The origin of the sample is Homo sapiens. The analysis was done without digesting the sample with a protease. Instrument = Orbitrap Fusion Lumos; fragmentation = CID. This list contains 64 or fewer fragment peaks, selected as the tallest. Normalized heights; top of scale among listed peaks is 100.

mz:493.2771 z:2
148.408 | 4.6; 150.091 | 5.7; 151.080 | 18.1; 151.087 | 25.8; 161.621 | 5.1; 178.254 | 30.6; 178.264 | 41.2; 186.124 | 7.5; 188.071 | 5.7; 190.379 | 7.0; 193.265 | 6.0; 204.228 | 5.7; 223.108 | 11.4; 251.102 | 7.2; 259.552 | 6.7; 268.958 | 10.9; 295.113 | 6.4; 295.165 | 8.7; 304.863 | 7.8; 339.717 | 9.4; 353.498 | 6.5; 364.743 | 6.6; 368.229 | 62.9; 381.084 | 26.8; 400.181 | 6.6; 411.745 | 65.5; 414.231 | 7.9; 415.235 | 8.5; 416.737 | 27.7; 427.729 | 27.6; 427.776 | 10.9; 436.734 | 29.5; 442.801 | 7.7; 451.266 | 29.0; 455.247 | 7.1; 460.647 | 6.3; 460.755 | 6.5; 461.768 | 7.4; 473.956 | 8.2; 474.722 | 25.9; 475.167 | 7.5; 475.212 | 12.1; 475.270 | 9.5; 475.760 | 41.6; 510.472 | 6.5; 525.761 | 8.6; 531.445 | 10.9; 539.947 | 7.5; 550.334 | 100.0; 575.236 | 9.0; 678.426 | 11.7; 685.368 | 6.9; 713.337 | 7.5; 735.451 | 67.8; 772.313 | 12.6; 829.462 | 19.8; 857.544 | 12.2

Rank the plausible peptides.
* YSGKVRYI | 99%

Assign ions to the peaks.
186.12 (internal-GK), 223.11 (a2), 251.10 (b2), 295.17 (y2), 339.72 (y5++), 368.23 (y6++), 411.75 (y7++), 427.73 (b7++), 451.27 (y3), 550.33 (y4), 678.43 (y5), 735.45 (y6)

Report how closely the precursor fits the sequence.
Taking 493.2769 as the calculated m/z, the error equals +0.4 ppm.

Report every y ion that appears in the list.
y2, y3, y4, y5, y6 and y7.

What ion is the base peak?
Identity of m/z 550.334: y4 - the last 4 residues (VRYI), charge 1+.